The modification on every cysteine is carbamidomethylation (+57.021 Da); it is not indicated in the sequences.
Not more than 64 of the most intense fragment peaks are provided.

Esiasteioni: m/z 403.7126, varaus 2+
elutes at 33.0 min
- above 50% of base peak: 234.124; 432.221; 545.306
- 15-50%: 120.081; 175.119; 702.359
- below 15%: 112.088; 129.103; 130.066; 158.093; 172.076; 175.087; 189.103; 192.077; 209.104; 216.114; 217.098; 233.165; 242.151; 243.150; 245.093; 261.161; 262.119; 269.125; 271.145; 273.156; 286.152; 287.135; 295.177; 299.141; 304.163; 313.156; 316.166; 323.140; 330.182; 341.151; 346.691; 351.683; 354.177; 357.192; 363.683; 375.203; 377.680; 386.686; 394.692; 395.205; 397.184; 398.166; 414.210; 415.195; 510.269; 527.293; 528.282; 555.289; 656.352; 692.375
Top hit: NFLQER (prob. 99%)
Mods: none | Precursor mass error: +3.0 ppm | Protein: Histidine--tRNA ligase, mitochondrial (HARS2, P49590) | Species: Homo sapiens | Precursor neutral mass: 805.411 Da
Peak assignments: 112.09 [immonium R-NH3], 120.08 [immonium F], 158.09 [y1-NH3], 175.12 [y1], 233.17 [internal-FL-CO], 234.12 [a2], 242.15 [internal-LQ], 245.09 [b2-NH3], 261.16 [internal-FL], 262.12 [b2], 273.16 [y4 2+], 286.15 [y2-H2O], 287.14 [y2-NH3], 304.16 [y2], 346.69 [y5 2+], 357.19 [b3-H2O], 375.20 [b3], 414.21 [y3-H2O], 415.20 [y3-NH3], 432.22 [y3], 527.29 [y4-H2O], 528.28 [y4-NH3], 545.31 [y4], 692.38 [y5]

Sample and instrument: Organism: Homo sapiens. The protease used was trypsin. Method used for fragmentation: HCD.